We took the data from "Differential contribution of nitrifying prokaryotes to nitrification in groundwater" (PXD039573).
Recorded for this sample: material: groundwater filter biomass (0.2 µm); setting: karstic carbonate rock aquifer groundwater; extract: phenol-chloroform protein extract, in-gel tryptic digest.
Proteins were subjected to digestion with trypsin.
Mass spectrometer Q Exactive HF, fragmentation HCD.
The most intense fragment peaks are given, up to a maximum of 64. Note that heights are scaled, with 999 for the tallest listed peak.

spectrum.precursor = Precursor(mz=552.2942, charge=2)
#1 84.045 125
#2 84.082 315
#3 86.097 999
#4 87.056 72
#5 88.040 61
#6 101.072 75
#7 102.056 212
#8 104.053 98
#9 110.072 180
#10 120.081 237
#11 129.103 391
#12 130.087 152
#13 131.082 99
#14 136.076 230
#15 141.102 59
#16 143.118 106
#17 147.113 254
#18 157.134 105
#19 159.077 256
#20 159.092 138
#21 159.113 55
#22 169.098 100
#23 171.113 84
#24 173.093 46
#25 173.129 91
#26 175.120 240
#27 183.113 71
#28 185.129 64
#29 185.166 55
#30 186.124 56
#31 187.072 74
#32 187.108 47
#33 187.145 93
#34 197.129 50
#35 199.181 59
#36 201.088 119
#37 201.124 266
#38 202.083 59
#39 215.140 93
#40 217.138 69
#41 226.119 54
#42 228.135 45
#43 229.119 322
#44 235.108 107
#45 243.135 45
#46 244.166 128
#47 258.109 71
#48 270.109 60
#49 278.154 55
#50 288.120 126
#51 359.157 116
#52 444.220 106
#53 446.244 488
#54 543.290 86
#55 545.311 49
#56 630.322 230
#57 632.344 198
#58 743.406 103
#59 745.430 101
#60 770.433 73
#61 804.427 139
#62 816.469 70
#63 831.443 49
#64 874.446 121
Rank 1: TGEAISVPAMK [firm]
PTMs: none | Elemental formula: C47H82N12O16S | Monoisotopic mass: 1102.5692 Da | Share of listed intensity explained: 49% | Order not fixed by the main ion series: T1-G2, P8-A9
Identified fragments: immonium E-H2O 84.05; immonium K-NH3 84.08; immonium L/I 86.10; immonium E 102.06; immonium M 104.05; y1-H2O 129.10; y1-NH3 130.09; a2 131.08; y1 147.11; b2 159.08; int GEA 258.11; b3-H2O 270.11; y2 278.15; b3 288.12; b4 359.16; y4 446.24; parent-H2O++ 543.29; y5 545.31; y6 632.34; y7 745.43; y8 816.47